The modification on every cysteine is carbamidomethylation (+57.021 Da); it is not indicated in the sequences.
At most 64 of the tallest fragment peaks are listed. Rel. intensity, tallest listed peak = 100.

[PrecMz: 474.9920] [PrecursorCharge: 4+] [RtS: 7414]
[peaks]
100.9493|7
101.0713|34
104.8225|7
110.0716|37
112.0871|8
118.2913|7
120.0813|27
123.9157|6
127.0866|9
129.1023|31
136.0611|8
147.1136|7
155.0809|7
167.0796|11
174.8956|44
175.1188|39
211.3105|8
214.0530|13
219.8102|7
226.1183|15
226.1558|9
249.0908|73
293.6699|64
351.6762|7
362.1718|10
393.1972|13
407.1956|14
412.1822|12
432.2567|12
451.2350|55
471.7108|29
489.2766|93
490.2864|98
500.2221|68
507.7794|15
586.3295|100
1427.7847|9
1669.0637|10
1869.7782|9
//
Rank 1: HRLT(ph)PQEGLQAPGGSLR (secure)
Monoisotopic mass: 1895.9367 Da; Precursor error: +1.2 ppm; Protein's organism: Homo sapiens
Peak assignments: 101.0713 Q immonium, 110.0716 H immonium, 112.0871 R-NH3 immonium, 127.0866 internal-PG-CO, 155.0809 internal-PG, 175.1188 y1, 226.1183 internal-PQ, 293.6699 y6++, 407.1956 b6++, 412.1822 internal-PQEG, 432.2567 y4, 451.2350 b8-H3PO4++, 471.7108 b7++, 489.2766 y5, 490.2864 b4-H3PO4, 500.2221 b8++, 507.7794 b9-H3PO4++, 586.3295 y6

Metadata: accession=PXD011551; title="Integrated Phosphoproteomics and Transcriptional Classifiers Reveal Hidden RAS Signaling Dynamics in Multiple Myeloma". The sample derives from Homo sapiens. Recorded for this sample: health: multiple myeloma; strain: MM.1S; extract: phosphopeptide enrichment (Fe3+-IMAC). The peptides come from proteins digested with trypsin. Instrument: Q Exactive Plus (fragmentation by HCD).